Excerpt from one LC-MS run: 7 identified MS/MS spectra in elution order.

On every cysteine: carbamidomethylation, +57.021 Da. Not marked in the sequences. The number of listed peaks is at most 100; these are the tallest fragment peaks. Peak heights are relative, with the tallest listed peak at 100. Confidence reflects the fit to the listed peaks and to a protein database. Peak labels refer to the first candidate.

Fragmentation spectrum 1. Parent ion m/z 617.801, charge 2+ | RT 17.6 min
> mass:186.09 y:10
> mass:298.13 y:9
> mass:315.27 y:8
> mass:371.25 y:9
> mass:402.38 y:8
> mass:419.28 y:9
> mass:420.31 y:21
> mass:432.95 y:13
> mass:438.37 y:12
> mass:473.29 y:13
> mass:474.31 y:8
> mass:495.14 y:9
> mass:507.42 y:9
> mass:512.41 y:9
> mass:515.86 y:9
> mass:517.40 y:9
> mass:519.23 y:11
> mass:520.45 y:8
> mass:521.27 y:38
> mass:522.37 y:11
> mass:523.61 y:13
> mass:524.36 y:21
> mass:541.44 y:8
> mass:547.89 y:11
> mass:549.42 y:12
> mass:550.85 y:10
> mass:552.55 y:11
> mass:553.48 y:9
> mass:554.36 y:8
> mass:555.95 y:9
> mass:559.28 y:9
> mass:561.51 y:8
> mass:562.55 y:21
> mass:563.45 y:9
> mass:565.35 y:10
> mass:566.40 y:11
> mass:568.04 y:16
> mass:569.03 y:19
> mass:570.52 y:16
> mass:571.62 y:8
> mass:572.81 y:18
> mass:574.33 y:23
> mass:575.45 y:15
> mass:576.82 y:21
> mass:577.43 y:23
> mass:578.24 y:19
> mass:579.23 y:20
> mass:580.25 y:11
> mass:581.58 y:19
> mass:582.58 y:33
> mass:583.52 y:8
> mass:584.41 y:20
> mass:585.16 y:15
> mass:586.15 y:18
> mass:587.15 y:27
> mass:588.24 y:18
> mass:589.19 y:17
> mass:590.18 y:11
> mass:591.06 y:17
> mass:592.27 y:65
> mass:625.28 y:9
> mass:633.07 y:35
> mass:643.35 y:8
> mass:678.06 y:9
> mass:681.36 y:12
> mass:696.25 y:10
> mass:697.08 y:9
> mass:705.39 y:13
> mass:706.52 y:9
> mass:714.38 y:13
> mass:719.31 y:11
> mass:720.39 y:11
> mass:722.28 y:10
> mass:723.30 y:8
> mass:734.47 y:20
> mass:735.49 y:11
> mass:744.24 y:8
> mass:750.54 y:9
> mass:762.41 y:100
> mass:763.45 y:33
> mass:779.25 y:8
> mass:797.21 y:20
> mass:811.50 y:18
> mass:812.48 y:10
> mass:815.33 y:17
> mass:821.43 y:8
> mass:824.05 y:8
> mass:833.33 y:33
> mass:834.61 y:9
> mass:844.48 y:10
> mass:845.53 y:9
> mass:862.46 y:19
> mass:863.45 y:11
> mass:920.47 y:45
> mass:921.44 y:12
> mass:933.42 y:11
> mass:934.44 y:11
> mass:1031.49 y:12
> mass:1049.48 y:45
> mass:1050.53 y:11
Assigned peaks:
b2+: 186.09
b3-NH3+: 298.13
y4+: 420.31
b5+: 473.29
y5+: 521.27
y5+ M+1: 522.37
y6-H2O+: 574.33
y6+: 592.27
b7-H2O+: 625.28
b7+: 643.35
y7+: 705.39
b8+: 714.38
y8-H2O+: 744.24
y8+: 762.41
y8+ M+1: 763.45
y9+: 833.33
y10+: 920.47
y10+ M+1: 921.44
b11+: 1031.49
y11+: 1049.48
y11+ M+1: 1050.53
Shortlist:
1) GQESAGIATSEGK - 0.99

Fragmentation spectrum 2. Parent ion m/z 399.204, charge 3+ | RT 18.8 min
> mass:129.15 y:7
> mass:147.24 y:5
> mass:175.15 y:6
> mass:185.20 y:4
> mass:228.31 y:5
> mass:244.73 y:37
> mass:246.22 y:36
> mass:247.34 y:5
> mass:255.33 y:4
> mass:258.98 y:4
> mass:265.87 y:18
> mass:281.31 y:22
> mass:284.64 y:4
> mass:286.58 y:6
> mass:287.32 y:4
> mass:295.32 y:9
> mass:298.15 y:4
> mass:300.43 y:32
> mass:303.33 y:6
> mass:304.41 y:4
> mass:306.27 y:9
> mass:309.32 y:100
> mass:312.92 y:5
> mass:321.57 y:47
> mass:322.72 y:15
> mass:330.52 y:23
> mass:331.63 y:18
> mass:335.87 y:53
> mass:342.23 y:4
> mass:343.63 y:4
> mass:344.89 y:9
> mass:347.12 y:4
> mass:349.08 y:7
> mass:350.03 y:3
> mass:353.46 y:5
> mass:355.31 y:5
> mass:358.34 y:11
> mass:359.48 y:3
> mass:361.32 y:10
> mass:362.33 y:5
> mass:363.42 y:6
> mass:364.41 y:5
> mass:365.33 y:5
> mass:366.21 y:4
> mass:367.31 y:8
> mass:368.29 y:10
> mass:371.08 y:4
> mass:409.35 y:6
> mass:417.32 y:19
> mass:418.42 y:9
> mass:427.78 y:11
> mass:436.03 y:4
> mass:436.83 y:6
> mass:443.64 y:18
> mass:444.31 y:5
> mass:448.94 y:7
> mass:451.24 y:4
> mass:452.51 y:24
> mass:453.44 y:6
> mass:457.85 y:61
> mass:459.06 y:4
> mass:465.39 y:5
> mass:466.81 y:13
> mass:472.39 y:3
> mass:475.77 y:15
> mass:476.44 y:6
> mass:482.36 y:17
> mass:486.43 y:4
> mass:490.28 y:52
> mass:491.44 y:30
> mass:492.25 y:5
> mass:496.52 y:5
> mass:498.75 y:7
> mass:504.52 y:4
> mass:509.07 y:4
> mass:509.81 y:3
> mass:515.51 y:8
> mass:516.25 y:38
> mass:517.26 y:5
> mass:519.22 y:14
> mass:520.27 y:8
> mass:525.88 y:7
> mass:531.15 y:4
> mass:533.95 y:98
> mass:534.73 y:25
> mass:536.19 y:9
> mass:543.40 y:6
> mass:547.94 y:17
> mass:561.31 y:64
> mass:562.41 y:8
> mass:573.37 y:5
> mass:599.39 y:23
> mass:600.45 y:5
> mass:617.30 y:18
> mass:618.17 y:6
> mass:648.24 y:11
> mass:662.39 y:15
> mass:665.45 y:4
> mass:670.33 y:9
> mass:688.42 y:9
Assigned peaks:
y2+: 246.22
y5++: 281.31
b6-H2O++: 309.32
b7-H2O++: 344.89
y3+: 361.32
b9-H2O++: 466.81
b9++: 475.77
y4+: 490.28
b10-H2O++ or b5-H2O+: 516.25
y10++: 533.95
y5+: 561.31
y5+ M+1: 562.41
b6-H2O+: 617.30
b6-H2O+ M+1: 618.17
y6+: 662.39
b7-H2O+: 688.42
Shortlist:
1) EGHPITAEDVK - 0.99

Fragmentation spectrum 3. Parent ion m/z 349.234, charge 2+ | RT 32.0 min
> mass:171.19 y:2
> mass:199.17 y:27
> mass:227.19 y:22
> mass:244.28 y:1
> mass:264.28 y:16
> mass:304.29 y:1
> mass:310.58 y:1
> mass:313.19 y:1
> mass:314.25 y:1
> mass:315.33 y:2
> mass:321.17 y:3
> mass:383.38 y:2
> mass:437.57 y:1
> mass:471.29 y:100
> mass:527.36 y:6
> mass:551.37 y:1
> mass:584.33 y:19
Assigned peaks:
a2+: 199.17
b2+: 227.19
y3+: 315.33
y5+: 471.29
b6+: 551.37
y6+: 584.33
Shortlist:
1) ILGVAPK - 0.99

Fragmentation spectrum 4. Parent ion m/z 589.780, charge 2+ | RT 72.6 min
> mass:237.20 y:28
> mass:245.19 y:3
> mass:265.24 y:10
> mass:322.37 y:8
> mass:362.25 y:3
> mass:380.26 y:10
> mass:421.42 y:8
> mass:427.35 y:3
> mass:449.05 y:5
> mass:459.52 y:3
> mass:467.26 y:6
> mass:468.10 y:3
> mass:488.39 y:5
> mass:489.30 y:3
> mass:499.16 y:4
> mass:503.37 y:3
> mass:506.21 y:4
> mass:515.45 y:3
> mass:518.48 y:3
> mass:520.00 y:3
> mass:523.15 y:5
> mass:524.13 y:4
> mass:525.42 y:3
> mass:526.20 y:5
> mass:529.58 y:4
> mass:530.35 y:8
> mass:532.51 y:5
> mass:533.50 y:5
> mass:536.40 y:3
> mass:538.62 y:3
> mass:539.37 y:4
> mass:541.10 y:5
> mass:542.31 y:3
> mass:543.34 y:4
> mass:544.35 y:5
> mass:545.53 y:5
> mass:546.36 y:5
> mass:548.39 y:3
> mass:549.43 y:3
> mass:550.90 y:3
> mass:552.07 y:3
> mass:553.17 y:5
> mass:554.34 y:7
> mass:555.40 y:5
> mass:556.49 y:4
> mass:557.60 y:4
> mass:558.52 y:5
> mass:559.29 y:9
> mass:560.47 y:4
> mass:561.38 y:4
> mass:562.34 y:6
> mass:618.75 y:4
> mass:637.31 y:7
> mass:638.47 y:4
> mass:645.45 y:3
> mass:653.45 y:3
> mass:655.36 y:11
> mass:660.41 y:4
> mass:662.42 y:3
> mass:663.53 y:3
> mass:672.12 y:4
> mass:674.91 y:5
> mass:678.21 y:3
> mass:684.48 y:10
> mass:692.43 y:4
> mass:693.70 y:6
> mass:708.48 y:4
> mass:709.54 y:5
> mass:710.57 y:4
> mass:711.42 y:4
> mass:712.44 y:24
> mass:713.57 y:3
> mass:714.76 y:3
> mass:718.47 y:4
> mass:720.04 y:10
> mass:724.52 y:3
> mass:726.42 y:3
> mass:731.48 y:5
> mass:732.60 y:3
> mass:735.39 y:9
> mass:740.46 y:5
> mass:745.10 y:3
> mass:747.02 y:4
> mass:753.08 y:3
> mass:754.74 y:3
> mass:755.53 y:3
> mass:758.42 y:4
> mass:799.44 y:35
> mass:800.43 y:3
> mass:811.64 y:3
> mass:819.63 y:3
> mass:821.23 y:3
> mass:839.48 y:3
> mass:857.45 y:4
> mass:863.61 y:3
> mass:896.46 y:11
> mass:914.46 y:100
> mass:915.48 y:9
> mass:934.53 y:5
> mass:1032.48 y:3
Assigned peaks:
a2+: 237.20
b2+: 265.24
b3-H2O+: 362.25
b3+: 380.26
y3+: 421.42
b4+: 467.26
y9-H2O++: 530.35
y5+: 655.36
y6+: 712.44
y6+ M+1: 713.57
b7-H2O+: 740.46
b7+: 758.42
y7+: 799.44
y7+ M+1: 800.43
b8-H2O+: 839.48
b8+: 857.45
y8-H2O+: 896.46
y8+: 914.46
y8+ M+1: 915.48
Shortlist:
1) TYDSGAYVFR - 0.99

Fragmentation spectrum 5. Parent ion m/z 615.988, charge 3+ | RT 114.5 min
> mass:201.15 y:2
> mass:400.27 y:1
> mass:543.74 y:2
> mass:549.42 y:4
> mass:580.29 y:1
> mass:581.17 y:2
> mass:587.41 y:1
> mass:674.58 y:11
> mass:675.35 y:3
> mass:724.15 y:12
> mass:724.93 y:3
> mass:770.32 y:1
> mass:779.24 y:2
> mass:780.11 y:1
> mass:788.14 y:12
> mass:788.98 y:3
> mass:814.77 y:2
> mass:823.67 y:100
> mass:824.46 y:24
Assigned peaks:
b2+: 201.15
y13+++: 549.42
y10++: 674.58
y11++: 724.15
y12++: 788.14
y13++: 823.67
Shortlist:
1) SIAQVYFQFMHHLPK - 0.90

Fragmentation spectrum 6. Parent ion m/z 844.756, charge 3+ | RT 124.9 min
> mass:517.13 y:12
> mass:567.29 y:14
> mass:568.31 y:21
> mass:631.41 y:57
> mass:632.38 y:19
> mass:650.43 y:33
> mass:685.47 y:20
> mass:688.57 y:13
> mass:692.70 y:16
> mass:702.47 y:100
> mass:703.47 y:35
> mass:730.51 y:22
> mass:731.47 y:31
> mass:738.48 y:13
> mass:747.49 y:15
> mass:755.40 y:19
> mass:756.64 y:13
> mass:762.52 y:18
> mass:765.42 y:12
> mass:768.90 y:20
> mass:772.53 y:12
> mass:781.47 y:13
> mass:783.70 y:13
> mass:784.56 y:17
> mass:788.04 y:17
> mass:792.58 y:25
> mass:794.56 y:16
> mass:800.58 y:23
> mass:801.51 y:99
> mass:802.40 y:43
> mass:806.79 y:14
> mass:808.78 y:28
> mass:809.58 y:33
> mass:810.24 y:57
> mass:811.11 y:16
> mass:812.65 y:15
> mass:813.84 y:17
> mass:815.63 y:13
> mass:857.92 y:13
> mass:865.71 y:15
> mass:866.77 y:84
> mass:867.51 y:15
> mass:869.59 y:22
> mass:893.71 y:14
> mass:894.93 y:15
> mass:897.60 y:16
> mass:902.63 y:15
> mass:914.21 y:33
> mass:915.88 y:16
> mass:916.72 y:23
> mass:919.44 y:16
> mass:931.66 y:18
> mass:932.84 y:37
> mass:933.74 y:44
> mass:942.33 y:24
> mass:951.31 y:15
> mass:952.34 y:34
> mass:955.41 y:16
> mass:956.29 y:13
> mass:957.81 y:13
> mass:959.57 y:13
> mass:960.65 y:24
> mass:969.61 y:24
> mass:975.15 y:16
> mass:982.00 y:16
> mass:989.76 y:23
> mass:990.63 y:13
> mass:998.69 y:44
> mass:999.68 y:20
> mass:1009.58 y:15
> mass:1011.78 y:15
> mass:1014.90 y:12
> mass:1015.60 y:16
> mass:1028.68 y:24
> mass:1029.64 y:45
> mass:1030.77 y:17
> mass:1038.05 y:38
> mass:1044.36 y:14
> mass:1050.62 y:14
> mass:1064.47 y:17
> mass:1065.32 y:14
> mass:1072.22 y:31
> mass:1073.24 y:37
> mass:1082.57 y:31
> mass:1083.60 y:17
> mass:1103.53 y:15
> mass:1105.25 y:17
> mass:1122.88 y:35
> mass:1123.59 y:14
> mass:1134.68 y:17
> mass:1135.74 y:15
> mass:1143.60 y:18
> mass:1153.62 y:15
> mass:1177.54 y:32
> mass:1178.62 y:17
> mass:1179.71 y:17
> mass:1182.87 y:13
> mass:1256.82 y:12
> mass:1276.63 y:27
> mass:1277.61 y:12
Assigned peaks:
y5+: 631.41
b6+: 650.43
y6+: 702.47
y6+ M+1: 703.47
b7+: 765.42
y7+: 801.51
y7+ M+1: 802.40
b15++: 810.24
b16++: 866.77
y8-NH3+: 897.60
y18++: 998.69
y9+: 1028.68
b10+: 1064.47
b10+ M+1: 1065.32
y19++: 1072.22
b20++: 1073.24
b21++: 1122.88
y10+: 1143.60
b11+: 1177.54
b11+ M+1: 1178.62
y11+: 1256.82
b12+: 1276.63
b12+ M+1: 1277.61
Shortlist:
1) SCAAFIDQNGIVLDNLVANEVNR - 0.99

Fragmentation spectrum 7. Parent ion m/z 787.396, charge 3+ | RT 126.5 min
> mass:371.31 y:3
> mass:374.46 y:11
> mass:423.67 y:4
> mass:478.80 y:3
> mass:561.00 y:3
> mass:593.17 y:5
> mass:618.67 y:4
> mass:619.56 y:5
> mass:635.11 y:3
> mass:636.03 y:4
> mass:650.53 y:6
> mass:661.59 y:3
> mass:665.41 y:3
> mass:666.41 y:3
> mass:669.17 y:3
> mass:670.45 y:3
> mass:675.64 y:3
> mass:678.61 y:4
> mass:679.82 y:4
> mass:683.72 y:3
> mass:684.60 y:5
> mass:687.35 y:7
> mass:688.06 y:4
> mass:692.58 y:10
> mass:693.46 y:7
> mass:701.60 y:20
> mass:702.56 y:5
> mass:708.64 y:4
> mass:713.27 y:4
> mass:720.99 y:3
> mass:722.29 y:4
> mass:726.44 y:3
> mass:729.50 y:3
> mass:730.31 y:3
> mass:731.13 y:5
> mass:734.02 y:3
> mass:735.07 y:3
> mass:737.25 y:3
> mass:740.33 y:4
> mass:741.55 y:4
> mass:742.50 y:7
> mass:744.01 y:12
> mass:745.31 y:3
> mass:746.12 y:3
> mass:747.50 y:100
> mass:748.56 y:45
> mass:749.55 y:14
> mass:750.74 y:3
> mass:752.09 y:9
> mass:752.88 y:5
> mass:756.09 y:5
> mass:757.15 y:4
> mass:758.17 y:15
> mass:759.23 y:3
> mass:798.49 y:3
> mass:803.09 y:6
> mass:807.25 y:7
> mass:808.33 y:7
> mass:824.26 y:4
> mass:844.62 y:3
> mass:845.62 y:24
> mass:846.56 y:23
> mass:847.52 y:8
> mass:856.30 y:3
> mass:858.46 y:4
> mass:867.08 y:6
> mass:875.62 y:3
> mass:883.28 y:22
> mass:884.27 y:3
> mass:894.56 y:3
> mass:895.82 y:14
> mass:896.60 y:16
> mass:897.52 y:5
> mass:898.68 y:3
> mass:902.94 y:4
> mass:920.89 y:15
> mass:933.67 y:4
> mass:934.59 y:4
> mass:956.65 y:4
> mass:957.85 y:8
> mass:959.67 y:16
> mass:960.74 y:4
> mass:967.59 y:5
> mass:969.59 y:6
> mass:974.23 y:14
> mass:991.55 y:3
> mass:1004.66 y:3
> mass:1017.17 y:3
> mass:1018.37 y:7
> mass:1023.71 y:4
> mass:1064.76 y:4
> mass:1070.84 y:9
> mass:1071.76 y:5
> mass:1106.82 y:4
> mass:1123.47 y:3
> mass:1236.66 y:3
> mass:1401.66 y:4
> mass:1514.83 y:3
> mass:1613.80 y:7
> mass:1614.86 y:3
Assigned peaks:
y7++: 374.46
y6+: 650.53
b13-H2O++: 692.58
b13++: 701.60
y7-H2O+: 729.50
y14-H2O++: 744.01
y7+: 747.50
y7+ M+1: 748.56
b14++: 758.17
y18++: 957.85
y9+: 959.67
y9+ M+1: 960.74
b19++: 969.59
y10+: 1106.82
b13+: 1401.66
b14+: 1514.83
b15+: 1613.80
b15+ M+1: 1614.86
Shortlist:
1) EDAMTNGHGIDLFIVPGVAFTR - 0.90

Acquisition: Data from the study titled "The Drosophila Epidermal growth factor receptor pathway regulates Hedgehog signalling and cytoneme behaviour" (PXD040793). Biological source: Drosophila melanogaster. Sample details: material: whole larvae; genotype: act-Gal4, Gal80ts > UAS-Ihog-RFP; treatment: RFP-Trap pull-down of Ihog-RFP; time: 18 h transgene expression; extract: RFP-Trap immunoprecipitate. Peptides were produced with trypsin as the protease. Instrument and fragmentation method: LTQ Orbitrap Velos, CID. Fragment m/z values are accurate only to about 0.5.